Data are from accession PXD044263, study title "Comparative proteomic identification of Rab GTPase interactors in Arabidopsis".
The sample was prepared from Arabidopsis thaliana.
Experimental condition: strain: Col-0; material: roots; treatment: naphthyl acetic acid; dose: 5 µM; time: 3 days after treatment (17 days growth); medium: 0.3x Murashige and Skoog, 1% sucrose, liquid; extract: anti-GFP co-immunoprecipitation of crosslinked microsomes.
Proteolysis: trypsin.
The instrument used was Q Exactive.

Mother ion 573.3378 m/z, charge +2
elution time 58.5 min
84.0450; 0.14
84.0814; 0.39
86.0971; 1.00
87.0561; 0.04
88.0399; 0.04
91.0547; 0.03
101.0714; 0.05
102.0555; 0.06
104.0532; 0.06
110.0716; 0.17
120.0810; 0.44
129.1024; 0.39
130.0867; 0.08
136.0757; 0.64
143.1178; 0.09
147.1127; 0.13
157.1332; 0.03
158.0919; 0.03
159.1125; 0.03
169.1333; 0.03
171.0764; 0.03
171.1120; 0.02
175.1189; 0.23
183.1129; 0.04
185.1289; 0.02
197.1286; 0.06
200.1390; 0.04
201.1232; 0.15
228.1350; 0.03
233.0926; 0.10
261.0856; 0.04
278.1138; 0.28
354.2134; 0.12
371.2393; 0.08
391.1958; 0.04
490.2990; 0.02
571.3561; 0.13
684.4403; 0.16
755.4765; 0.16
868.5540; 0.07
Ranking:
* YNLALTVPVR (99%)
Calculated monoisotopic mass: 1144.6604 Da; Share of listed intensity explained: 60%; Bond coverage: 6 of 9; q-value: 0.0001; Residues the ladder does not order: Y1-N2, T6-V7, P8-V9
Matched peaks:
imm. L/I 86.10
imm. N 87.06
imm. Y 136.08
int. LA-CO 157.13
y1-NH3 158.09
int. VP-CO 169.13
y1 175.12
int. TV-H2O 183.11
int. LA 185.13
int. VP 197.13
int. NL-CO 200.14
int. TV 201.12
int. NL 228.14
b2-NH3 261.09
b2 278.11
y3-NH3 354.21
y3 371.24
b3 391.20
y5 571.36
y6 684.44
y7 755.48
y8 868.55